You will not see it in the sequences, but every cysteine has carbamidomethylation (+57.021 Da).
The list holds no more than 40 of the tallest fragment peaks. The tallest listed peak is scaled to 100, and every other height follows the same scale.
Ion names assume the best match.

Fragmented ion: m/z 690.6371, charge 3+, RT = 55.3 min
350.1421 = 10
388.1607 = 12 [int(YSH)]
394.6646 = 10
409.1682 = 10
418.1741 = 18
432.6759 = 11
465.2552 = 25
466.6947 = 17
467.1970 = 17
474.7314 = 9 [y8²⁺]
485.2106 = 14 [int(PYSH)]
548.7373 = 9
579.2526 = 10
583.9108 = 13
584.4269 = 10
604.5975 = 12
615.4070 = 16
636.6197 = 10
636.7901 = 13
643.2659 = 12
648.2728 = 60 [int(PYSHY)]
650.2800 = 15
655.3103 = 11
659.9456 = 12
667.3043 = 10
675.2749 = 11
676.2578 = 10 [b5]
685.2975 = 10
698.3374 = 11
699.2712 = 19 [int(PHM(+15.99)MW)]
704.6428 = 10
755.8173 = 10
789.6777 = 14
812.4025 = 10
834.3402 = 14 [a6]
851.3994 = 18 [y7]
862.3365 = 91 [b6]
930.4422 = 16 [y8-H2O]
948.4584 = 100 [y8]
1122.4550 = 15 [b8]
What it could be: {"YPHM(+15.99)MWPYPYSHYPGK": "low, 45%", "YPHMM(+15.99)WPYPYSHYPGK": "low, 45%"}

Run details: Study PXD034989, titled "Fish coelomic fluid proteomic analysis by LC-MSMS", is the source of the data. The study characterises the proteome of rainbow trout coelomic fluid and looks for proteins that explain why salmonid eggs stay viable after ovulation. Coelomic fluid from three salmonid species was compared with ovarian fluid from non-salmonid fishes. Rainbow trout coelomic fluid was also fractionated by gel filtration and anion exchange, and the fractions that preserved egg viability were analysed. Protease for the digest: trypsin. The measurements were made on timsTOF Pro.